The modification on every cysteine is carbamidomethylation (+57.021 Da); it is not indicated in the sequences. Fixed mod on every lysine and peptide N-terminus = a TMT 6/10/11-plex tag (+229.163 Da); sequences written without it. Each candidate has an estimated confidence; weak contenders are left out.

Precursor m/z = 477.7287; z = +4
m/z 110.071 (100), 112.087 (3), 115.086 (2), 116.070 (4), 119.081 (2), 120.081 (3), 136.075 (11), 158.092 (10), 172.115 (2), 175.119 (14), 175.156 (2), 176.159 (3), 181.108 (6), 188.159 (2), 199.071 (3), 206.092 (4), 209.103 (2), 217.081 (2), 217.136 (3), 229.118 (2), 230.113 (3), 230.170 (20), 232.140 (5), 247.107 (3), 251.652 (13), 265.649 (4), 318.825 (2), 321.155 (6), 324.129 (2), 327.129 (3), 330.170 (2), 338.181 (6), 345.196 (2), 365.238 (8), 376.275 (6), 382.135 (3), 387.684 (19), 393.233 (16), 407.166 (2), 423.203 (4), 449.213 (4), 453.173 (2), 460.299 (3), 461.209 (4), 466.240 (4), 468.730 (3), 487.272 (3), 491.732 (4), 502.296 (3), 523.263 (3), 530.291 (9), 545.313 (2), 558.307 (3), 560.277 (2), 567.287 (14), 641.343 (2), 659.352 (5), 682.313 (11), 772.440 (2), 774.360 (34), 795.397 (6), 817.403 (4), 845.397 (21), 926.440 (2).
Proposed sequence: YHEDAHMLDTQYR
Reliability: 99%
Modifications: only the fixed ones | Theoretical neutral mass: 1906.8835 Da | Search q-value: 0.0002 | Source protein: 3'-5' exoribonuclease HELZ2 (HELZ2, Q9BYK8) | Protein positions: 2661-2673 | Protein's organism: Homo sapiens | Measured neutral mass: 1906.886 Da
Fragment assignments:
110.071 → imm(H)
774.360 → b4
845.397 → b5
230.170 → whole tag
387.684 → b4^2
393.233 → b1
175.119 → y1
567.287 → y4
136.075 → imm(Y)
682.313 → y5
158.092 → y1-17
530.291 → b2
365.238 → a1
338.181 → y2
321.155 → y2-17
181.108 → internal-AH-28
795.397 → y6
449.213 → y3-17
466.240 → y3
265.649 → b2^2
491.732 → b6^2
817.403 → a5
423.203 → b5^2
502.296 → a2
199.071 → internal-DT-18
112.087 → imm(R-17)
382.135 → internal-HED
230.113 → internal-TQ
209.103 → internal-AH
926.440 → y7
330.170 → b3^2
324.129 → internal-DAH
229.118 → internal-LD
453.173 → internal-HEDA
217.081 → internal-DT
Another precursor seems to contribute: QEATLVVGGDGR, charge 3, m/z 477.60; its peaks: y2 232.140, y5 461.209, b2 487.272, b3 558.307, y6 560.277, b4 659.352, b5 772.440

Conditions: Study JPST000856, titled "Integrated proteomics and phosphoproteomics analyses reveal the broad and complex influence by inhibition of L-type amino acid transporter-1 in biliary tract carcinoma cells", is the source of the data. Taxon: Homo sapiens. Four biliary tract cancer cell lines were treated with the LAT1-specific inhibitor JPH203 to examine changes in protein expression and phosphorylation signalling. Treated and control samples of each cell line were labelled with tandem mass tags and analysed as whole proteome and as IMAC-enriched phosphoproteome, each labelled set split into several fractions. Sample conditions: strain: KKU-100; material: biliary tract cancer cells; extract: whole proteome. Enzyme: trypsin. The data come from Q Exactive.